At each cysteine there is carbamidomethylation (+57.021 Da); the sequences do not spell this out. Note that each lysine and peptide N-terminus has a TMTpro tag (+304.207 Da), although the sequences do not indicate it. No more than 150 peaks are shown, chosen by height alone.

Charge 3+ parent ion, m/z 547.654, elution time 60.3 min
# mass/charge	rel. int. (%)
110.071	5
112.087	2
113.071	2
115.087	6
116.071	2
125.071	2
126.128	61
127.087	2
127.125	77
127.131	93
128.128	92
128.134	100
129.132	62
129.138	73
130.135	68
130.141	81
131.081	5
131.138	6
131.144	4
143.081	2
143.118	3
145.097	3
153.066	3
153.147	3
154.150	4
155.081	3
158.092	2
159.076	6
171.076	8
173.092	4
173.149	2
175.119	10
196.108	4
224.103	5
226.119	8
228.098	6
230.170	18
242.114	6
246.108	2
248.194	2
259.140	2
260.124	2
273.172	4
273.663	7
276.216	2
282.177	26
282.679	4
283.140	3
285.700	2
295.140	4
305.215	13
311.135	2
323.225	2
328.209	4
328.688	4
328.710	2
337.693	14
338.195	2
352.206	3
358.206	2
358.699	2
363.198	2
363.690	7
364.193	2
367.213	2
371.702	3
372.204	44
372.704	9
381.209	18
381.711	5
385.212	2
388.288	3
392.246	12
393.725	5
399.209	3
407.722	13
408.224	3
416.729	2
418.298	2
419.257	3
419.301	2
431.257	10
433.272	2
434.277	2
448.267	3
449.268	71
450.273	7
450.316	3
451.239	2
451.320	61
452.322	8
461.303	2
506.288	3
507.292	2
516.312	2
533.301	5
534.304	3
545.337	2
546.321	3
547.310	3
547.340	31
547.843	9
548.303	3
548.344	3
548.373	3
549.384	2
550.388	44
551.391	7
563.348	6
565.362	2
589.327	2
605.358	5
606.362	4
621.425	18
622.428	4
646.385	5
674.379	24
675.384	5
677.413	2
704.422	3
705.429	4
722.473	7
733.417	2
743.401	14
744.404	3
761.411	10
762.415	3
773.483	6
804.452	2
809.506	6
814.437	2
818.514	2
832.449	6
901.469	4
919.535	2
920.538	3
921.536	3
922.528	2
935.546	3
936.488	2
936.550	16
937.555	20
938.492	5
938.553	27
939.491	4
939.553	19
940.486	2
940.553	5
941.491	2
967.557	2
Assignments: 128.134 -> reporter ion, 127.131 -> reporter ion, 128.128 -> reporter ion, 130.141 -> reporter ion, 127.125 -> reporter ion, 129.138 -> reporter ion, 449.268 -> b2, 130.135 -> reporter ion, 129.132 -> reporter ion, 126.128 -> reporter ion, 451.320 -> y1, 550.388 -> y2, 674.379 -> b4, 621.425 -> y3, 743.401 -> b5-H2O, 305.215 -> whole tag, 392.246 -> b1, 761.411 -> b5, 431.257 -> b2-H2O, 452.322 -> y1 13C, 722.473 -> y4, 450.273 -> b2 13C, 551.391 -> y2 13C, 809.506 -> y5, 131.138 -> reporter ion, 832.449 -> b6, 242.114 -> int(AST-H2O), 228.098 -> int(SAS-H2O), 646.385 -> a4, 675.384 -> b4 13C, 131.144 -> reporter ion, 901.469 -> b7-H2O, 622.428 -> y3 13C, 762.415 -> b5 13C, 744.404 -> b5-H2O 13C, 283.140 -> int(GPQ), 733.417 -> a5, 814.437 -> b6-H2O, 804.452 -> a6, 260.124 -> int(AST), 246.108 -> int(SAS)
Suggested sequence: SGPQSASTAVK (almost certain, 99%)
Modifications: only the fixed ones | Chemical formula: C58[13C]14H123N15[15N]4O23 | Theoretical neutral mass: 1639.9390 Da | Matched intensity: 66% | Bond coverage: 9 of 10 | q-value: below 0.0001 | Residues the ladder does not order: P3-Q4

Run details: Origin (species): Homo sapiens. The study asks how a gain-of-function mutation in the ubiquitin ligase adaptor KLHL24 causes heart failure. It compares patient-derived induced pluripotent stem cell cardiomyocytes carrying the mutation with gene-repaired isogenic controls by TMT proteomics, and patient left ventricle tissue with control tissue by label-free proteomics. Proteins were digested with trypsin. Instrument and fragmentation method: Orbitrap Exploris 480, HCD.